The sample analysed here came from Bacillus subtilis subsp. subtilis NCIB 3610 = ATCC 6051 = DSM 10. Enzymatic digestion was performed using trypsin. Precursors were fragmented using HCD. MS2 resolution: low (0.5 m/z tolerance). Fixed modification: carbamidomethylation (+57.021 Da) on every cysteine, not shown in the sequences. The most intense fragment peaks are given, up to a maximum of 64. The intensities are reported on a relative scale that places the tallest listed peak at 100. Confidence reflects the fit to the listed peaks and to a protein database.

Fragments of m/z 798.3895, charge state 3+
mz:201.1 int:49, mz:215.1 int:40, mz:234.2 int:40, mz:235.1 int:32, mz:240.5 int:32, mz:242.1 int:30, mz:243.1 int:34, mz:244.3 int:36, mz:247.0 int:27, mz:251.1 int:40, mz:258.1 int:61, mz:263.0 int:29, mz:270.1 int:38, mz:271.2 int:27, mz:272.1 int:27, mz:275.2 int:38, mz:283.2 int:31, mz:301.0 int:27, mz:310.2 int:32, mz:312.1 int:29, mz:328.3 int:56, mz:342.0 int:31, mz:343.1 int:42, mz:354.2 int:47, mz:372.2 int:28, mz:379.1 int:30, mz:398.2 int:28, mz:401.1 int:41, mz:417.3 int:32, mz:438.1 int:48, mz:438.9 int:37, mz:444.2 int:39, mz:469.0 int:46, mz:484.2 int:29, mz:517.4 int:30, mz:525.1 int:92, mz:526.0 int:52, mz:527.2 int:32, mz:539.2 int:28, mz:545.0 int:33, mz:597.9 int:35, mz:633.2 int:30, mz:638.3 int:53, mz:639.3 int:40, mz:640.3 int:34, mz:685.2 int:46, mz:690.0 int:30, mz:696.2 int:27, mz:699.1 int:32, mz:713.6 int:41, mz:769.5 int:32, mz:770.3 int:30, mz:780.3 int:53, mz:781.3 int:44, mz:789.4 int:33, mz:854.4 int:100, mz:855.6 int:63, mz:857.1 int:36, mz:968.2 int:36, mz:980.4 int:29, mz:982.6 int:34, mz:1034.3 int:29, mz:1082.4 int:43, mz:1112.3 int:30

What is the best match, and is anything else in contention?
LGVMGSLGGFGGMFDLSELSYQK
Confidence: 99%

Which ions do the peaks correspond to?
275.2	y2
438.1	y3
525.1	y4
638.3	y5
854.4	y7
484.2	y8^2
1082.4	y9
968.2	y18^2
1112.3	y21^2
270.1	b3
401.1	b4
517.4	b12^2
713.6	b15^2
770.3	b16^2
527.2	b6-H2O
242.1	a3
855.6	y7 13C

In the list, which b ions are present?
b3, b4, b12, b15 and b16.

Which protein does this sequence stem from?
Phosphoribosylformylglycinamidine cyclo-ligase (purM, P12043), residues 32 to 54.

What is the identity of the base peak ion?
Assignment for m/z 854.4: y7, i.e. the last 7 residues (SELSYQK), charge 1+.